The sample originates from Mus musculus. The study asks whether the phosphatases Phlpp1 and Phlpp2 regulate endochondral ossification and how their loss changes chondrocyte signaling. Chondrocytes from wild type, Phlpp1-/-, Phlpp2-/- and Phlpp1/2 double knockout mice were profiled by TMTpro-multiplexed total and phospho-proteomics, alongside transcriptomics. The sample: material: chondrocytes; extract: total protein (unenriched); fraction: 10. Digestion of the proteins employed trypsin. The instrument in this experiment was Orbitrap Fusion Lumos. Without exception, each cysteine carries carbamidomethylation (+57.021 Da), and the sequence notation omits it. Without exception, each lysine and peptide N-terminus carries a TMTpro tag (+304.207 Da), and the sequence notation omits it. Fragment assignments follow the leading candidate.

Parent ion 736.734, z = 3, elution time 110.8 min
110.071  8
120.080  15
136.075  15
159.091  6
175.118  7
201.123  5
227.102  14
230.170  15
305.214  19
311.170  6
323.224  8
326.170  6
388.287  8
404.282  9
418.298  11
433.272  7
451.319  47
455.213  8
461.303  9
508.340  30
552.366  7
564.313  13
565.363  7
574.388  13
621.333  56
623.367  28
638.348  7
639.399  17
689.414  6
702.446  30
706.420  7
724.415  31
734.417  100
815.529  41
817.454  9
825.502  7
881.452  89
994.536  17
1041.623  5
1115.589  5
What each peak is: 451.32 y1 +K, 508.34 y2 +G, 623.37 y3 +N(deam), 724.42 y4 +T, 1115.59 y7 +YDI, 433.27 b2 +GA, 564.31 b3 +M, 621.33 b4 +G, 734.42 b5 +I, 881.45 b6 +M(ox), 994.54 b7 +L, 817.45 b6-CH4SO, 706.42 a5, 136.08 Y immonium, 305.21 whole tag
Interpretation: GAMGIM(ox)LVYDITN(deam)GK (99%)
Share of listed intensity explained: 63%
Backbone bonds with an ion: 11 of 14
Source protein: Ras-related protein Rab-10 (Rab10, P61027)
Order not shown by the fragments: G1-A2, Y9-I11